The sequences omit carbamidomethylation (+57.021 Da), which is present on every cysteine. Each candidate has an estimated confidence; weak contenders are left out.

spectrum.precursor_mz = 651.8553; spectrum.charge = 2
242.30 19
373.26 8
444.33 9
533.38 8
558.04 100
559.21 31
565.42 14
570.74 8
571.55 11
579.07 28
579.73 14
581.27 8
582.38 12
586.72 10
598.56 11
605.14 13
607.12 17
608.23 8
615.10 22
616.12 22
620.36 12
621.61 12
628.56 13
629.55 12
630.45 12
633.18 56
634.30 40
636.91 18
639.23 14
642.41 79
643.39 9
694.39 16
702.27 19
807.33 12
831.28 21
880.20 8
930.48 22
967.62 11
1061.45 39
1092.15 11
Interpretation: LQMVEMPLAHK[+6.0201], probability 0.99
Formula: C51[13C]6H97N15O15S2; Monoisotopic mass: 1301.6931 Da; Share of listed intensity explained: 22%; Protein's organism: Mus musculus; Neutral mass: 1301.696 Da; Order not fixed by the main ion series: L1-Q2, M6-K11
Fragment ions: y6 (702.27); y7 +E (831.28); y8 +V (930.48); y9 +M (1061.45); precursor-H2O²⁺ (642.41)

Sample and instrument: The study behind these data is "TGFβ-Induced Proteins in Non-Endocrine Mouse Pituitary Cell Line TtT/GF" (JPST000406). The analysed material came from Mus musculus. Conditions of this sample: strain: TtT/GF; material: cultured cells; silac mix: vehicle (light) and TGFβ (heavy); fraction: fraction 16. Digestion of the proteins employed trypsin. Acquisition instrument: LTQ Orbitrap. MS2 resolution: low (0.5 m/z tolerance).